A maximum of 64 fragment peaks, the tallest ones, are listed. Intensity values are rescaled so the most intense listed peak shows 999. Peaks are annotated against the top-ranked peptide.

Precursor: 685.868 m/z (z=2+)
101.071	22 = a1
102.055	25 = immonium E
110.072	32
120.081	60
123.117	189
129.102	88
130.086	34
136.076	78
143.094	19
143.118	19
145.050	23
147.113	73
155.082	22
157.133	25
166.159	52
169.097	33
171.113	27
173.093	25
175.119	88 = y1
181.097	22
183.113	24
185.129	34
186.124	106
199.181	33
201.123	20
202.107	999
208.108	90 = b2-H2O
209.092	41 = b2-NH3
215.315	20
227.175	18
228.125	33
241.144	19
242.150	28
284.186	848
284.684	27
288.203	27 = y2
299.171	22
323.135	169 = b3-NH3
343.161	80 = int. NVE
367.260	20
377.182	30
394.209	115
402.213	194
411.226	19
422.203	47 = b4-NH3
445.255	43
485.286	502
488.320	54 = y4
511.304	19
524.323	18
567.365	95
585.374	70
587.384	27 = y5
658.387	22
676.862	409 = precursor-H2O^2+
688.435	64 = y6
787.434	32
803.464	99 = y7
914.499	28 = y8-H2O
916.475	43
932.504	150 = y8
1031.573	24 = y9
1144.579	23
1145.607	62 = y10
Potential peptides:
- QPNVEDTVSILR (confidence 99%)
PTMs: none; Elemental formula: C58H99N17O21; Calculated monoisotopic mass: 1369.7201 Da; Matched intensity: 26%; Bonds covered: 9 of 11; Protein: ATPase (Esi_0017_0095, D7FMK6); Position in protein: 348-359; Species: Ectocarpus siliculosus; Residues the ladder does not order: Q1-P2, S9-I10

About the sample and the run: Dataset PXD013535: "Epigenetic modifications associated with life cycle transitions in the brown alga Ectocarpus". Taxon: Ectocarpus siliculosus. Conditions of this sample: strain: Ec32; material: histones from isolated nuclei; extract: acid-extracted histones, SDS-PAGE gel band, protease digest. The enzyme used for digestion was trypsin. Setup: Q Exactive HF-X, HCD.